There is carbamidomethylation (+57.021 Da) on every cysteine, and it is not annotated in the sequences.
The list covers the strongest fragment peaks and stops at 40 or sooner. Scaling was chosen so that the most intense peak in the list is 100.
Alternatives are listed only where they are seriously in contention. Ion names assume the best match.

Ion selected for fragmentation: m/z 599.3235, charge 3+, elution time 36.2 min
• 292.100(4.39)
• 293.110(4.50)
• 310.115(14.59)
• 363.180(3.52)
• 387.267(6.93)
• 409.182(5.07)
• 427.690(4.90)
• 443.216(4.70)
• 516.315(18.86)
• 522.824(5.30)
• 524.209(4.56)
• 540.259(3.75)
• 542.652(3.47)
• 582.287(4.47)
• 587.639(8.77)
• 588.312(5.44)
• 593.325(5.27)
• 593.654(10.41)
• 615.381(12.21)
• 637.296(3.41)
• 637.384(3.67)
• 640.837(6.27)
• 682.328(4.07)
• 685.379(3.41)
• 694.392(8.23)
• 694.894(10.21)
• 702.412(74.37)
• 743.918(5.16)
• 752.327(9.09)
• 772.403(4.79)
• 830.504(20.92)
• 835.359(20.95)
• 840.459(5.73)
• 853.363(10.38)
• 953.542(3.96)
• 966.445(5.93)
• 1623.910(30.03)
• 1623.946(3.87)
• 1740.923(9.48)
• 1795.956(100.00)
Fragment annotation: 387.267 is y3 | 516.315 is y4 | 615.381 is y5 | 702.412 is y6 | 830.504 is y7 | 522.824 is y9 2+ | 694.392 is y12 2+ | 743.918 is y13 2+ | 1623.910 is y14 | 310.115 is b3 | 409.182 is b4 | 524.209 is b5 | 637.296 is b6 | 752.327 is b7 | 853.363 is b8 | 966.445 is b9 | 640.837 is b12 2+ | 685.379 is y6-NH3 | 292.100 is b3-H2O | 835.359 is b8-H2O | 582.287 is b11-H2O 2+ | 593.325 is parent-H2O 3+ | 593.654 is parent-NH3 3+ | 1795.956 is parent | 443.216 is int. VDLD | 694.894 is y12 2+ M+1
Suggested sequence: GDHVDLDTLKSVEIVR (confidence 99%)
Chemical formula: C77H130N22O27 | Calculated mass: 1794.9476 Da | Intensity explained: 85% | Backbone bonds with an ion: 12 of 15 | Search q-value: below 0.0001 | Neutral mass: 1794.949 Da | Stretches of unproven order: G1-D2, I14-R16

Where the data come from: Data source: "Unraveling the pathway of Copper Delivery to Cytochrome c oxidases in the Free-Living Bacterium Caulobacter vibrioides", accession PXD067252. Source organism: Caulobacter vibrioides NA1000. Experimental condition: strain: NA1000; material: whole cells. Digestion was done with trypsin. Acquisition instrument: timsTOF Pro.